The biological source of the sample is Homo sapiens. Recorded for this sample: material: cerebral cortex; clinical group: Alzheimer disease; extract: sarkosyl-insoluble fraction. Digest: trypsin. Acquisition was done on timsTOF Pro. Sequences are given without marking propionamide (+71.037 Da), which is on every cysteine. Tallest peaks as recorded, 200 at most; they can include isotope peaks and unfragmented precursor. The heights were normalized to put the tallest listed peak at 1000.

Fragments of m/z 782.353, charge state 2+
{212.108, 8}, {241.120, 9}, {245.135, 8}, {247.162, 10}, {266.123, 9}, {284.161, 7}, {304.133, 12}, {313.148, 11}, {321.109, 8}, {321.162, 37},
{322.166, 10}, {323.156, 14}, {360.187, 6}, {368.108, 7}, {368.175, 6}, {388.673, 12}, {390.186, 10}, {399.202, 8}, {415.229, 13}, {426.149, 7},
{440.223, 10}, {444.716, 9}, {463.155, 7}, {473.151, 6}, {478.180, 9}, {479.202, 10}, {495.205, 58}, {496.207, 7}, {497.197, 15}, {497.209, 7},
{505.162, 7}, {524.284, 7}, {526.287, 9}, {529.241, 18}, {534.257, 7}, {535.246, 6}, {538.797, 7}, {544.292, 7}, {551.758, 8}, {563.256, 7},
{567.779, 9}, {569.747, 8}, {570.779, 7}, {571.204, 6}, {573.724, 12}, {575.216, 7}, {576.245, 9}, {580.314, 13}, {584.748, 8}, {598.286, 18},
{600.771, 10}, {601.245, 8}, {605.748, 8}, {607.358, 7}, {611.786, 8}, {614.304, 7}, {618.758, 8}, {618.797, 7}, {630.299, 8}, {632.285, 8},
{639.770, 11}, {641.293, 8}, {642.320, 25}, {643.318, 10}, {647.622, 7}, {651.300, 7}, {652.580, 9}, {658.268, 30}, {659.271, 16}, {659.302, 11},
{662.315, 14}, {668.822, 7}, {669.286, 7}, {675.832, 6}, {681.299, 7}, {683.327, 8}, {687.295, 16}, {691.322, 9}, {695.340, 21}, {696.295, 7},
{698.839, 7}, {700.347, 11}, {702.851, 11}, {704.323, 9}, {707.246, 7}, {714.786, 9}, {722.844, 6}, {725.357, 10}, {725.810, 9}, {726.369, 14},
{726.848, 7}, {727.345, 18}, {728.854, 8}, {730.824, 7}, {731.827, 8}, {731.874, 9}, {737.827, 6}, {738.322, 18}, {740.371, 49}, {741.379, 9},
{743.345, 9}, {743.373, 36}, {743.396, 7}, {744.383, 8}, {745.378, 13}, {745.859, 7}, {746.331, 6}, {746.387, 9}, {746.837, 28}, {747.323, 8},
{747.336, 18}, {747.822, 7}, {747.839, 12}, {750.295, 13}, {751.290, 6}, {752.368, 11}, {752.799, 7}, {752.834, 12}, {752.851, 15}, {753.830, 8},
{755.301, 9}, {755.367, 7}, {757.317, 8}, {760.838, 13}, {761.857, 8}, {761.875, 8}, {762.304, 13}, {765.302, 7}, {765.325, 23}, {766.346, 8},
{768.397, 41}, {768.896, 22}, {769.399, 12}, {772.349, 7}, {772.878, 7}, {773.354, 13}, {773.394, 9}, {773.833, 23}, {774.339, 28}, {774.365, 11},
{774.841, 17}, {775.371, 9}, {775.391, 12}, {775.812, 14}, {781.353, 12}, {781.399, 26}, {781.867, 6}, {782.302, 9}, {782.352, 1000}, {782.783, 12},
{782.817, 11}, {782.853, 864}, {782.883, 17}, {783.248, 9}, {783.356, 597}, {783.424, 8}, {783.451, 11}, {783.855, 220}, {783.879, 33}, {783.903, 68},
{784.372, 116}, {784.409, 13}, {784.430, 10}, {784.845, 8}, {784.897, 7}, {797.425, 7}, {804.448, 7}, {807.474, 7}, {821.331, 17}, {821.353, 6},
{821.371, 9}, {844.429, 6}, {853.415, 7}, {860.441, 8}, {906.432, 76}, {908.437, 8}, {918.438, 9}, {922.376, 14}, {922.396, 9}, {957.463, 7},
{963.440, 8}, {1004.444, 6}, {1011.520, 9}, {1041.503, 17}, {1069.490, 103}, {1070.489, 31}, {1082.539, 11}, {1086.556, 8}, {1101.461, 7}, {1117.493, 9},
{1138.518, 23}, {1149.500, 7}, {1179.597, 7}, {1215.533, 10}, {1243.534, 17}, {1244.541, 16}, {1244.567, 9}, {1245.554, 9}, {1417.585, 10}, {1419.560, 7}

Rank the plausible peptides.
RENELTYYCCK [0.99]

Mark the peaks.
321.16: y2 +CK | 495.21: y3 +C | 658.27: y4 +Y | 821.33: y5 +Y | 922.38: y6 +T | 639.77: y9^2+ +NEL | 529.24: b4 | 642.32: b5 +L | 743.37: b6 +T | 906.43: b7 +Y | 1069.49: b8 +Y | 535.25: b8^2+ | 1243.53: b9 +C | 1417.59: b10 +C | 304.13: y2-NH3 | 478.18: y3-NH3 | 313.15: b5-NH3^2+ | 725.36: b6-H2O | 444.72: b7-H2O^2+ | 1041.50: a8 | 773.35: p-H2O^2+ | 773.83: p-NH3^2+ | 782.35: p^2+ | 322.17: y2 iso1 | 496.21: y3 iso1 | 643.32: b5 iso1 | 659.27: y4 iso1 | 744.38: b6 iso1 | 774.34: p-NH3^2+ iso1 | 774.84: p-NH3^2+ iso2 | 782.85: p^2+ iso1 | 783.36: p^2+ iso2 | 783.86: p^2+ iso3 | 1070.49: b8 iso1 | 1244.54: b9 iso1 | 1245.55: b9 iso2

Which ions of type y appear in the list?
y2, y3, y4, y5, y6 and y9.

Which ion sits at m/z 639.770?
The peak at m/z 639.770 is the ion y9^2+, which here means the last 9 residues (NELTYYCCK), charge 2+.